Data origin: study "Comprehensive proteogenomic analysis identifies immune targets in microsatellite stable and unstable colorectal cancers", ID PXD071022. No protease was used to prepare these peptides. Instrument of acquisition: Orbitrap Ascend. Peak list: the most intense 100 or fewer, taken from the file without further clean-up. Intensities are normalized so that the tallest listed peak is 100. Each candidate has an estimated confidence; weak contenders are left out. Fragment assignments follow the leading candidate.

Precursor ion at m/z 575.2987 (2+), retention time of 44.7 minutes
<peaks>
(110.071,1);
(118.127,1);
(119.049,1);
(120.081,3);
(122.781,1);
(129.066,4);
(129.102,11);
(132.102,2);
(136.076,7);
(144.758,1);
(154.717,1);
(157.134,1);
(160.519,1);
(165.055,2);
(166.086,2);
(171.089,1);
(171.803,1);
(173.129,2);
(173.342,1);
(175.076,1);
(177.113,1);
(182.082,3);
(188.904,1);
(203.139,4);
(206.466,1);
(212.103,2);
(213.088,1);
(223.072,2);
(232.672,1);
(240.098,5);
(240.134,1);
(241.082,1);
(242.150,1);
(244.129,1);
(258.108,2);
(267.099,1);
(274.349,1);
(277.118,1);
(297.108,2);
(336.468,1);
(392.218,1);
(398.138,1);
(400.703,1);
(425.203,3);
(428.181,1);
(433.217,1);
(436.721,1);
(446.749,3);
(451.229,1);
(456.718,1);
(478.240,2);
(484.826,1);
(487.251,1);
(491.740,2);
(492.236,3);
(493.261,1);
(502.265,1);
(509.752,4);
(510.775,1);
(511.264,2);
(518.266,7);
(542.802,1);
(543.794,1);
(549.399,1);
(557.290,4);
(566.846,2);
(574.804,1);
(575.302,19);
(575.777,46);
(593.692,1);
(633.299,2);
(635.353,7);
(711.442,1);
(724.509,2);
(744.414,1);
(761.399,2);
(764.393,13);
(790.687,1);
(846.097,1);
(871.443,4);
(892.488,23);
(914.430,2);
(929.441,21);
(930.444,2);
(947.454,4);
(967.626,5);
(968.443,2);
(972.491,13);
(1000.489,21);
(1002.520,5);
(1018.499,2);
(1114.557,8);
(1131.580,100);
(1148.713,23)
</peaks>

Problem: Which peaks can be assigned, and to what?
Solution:
132.102	y1
203.139	y2
635.353	y5
764.393	y6
892.488	y7
446.749	y7^2
510.775	y8^2
258.108	b2
947.454	b7
1018.499	b8
509.752	b8^2
502.265	y8-17^2
240.098	b2-18
241.082	b2-17
400.703	b6-18^2
929.441	b7-18
1000.489	b8-18
575.302	precursor^2
433.217	internal ERF
120.081	F immonium
930.444	b7-18 M+1

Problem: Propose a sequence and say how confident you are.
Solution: EQKERFEAL
How sure: very strong

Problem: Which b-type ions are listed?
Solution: b2, b7 and b8.